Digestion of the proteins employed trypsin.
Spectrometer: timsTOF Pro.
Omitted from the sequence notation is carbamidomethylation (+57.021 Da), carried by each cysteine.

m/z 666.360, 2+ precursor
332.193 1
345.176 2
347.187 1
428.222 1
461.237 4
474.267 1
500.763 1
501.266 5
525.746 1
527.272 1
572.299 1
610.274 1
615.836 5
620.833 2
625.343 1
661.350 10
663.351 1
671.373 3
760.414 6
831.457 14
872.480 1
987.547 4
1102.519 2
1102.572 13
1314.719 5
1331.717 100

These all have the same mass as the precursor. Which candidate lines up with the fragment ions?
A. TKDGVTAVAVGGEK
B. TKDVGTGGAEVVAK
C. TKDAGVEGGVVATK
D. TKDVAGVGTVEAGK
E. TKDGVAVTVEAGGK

It's E: TKDGVAVTVEAGGK. Series b and y, matched ions: 6 for A, 6 for B, 6 for C, 8 for D and 13 for E.

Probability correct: 99%
Interpreted peaks: 332.19 [y4], 345.18 [b3], 461.24 [y5], 500.76 [b10++], 501.27 [b5], 572.30 [b6], 615.84 [y13++], 661.35 [y7], 671.37 [b7], 760.41 [y8], 831.46 [y9], 987.55 [y11], 1102.57 [y12], 1331.72 [parent]